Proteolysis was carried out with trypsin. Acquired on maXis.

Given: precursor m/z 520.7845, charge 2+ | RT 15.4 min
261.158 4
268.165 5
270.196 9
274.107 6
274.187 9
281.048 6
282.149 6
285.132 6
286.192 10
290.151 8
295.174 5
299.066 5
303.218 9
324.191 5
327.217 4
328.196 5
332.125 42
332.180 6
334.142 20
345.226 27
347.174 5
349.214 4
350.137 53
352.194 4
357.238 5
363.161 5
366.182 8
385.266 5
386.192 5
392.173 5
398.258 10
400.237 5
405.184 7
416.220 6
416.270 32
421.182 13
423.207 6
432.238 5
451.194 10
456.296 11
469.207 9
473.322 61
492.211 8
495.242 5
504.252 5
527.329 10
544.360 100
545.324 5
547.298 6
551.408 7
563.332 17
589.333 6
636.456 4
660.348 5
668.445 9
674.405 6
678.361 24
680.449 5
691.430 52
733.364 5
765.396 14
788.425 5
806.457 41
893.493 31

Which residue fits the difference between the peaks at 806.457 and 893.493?
The peaks are 87.036 apart, matching serine (S) with residue mass 87.032.

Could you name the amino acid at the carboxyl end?
K, lysine.

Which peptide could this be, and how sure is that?
FSDFAAVRK
P(correct): 0.99

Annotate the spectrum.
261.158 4 ?
268.165 5 ?
270.196 9 ?
274.107 6 ?
274.187 9 ?
281.048 6 ?
282.149 6 ?
285.132 6 ?
286.192 10 y2-NH3
290.151 8 internal FAA
295.174 5 ?
299.066 5 ?
303.218 9 y2
324.191 5 ?
327.217 4 internal AVR
328.196 5 ?
332.125 42 b3-H2O
332.180 6 ?
334.142 20 internal DFA
345.226 27 ?
347.174 5 ?
349.214 4 ?
350.137 53 b3
352.194 4 ?
357.238 5 ?
363.161 5 ?
366.182 8 ?
385.266 5 ?
386.192 5 ?
392.173 5 ?
398.258 10 ?
400.237 5 ?
405.184 7 ?
416.220 6 ?
416.270 32 ?
421.182 13 ?
423.207 6 ?
432.238 5 ?
451.194 10 ?
456.296 11 y4-NH3
469.207 9 ?
473.322 61 y4
492.211 8 ?
495.242 5 ?
504.252 5 ?
527.329 10 y5-NH3
544.360 100 y5
545.324 5 ?
547.298 6 ?
551.408 7 ?
563.332 17 ?
589.333 6 ?
636.456 4 ?
660.348 5 ?
668.445 9 ?
674.405 6 y6-NH3
678.361 24 ?
680.449 5 ?
691.430 52 y6
733.364 5 ?
765.396 14 ?
788.425 5 ?
806.457 41 y7
893.493 31 y8

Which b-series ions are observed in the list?
b3.